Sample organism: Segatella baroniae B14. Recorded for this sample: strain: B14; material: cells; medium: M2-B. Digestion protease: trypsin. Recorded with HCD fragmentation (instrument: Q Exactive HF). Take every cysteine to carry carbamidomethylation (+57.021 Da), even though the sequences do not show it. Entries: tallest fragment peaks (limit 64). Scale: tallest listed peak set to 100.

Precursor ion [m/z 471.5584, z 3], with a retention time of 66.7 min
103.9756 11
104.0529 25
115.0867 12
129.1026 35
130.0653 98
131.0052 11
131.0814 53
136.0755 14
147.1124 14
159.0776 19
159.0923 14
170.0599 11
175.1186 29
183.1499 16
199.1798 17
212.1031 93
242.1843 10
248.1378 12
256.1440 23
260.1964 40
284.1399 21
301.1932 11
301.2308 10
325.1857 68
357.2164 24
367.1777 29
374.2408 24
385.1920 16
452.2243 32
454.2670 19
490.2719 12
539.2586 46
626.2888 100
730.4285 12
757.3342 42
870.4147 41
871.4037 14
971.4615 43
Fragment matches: y1 at 175.1186; y3 at 452.2243; y4 at 539.2586; y5 at 626.2888; y6 at 757.3342; y7 at 870.4147; y8 at 971.4615; b2 at 159.0776; a2 at 131.0814; internal PW-CO at 256.1440; internal PW at 284.1399; imm M at 104.0529; imm Y at 136.0755; imm W at 159.0923
Candidate: SAPWTLMSSYNR
Confidence: very high
Elemental formula: C62H93N17O19S
Precursor mass error: -1.5 ppm
Intensity explained: 45%
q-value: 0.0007
Protein match: Exo-1,4-beta glucosidase (PBR_0352, D8DY03)
Location: 233-244
Precursor neutral mass: 1411.653 Da